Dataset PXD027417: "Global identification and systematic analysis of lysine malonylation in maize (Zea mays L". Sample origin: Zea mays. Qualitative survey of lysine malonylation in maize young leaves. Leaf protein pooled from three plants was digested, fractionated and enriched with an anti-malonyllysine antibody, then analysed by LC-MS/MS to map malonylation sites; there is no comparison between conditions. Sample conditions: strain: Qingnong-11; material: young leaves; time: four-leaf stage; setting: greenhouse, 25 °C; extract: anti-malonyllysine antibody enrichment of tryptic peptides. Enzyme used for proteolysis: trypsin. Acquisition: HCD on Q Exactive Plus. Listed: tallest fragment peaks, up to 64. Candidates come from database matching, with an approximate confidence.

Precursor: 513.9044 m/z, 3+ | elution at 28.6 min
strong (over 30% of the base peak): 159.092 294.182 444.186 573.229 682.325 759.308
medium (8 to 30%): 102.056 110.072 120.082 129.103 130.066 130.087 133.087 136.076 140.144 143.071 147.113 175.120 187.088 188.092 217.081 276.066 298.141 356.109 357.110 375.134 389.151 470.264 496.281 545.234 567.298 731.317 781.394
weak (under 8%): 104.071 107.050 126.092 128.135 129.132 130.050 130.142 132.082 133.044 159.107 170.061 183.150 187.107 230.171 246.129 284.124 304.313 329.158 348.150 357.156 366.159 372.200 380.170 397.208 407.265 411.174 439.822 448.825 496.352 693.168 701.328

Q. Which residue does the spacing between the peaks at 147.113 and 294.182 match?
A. The gap comes to 147.069. The residue that fits is phenylalanine (F), residue mass 147.068.

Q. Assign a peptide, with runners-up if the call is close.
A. RGDDEWVDC[Carbamidomethyl]IFK
Match confidence: very high
Not ruled out: n/a

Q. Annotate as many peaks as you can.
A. {"imm. E": 102.056, "imm. F": 120.082, "y1-H2O": 129.103, "y1-NH3": 130.087, "imm. C(cam)": 133.044, "y1": 147.113, "imm. W": 159.092, "internal DC[Carbamidomethyl]": 276.066, "y2": 294.182, "b3": 329.158, "internal VDC[Carbamidomethyl]": 375.134, "internal DC[Carbamidomethyl]I": 389.151, "y3": 407.265, "b4": 444.186, "a5": 545.234, "y4": 567.298, "b5": 573.229, "y5": 682.325, "a6": 731.317, "b6": 759.308, "y6": 781.394}

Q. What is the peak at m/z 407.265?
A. m/z 407.265: y3, the last 3 residues (IFK), charge 1+.

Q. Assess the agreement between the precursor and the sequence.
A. The calculated m/z is 513.9014, so the error is +5.8 ppm.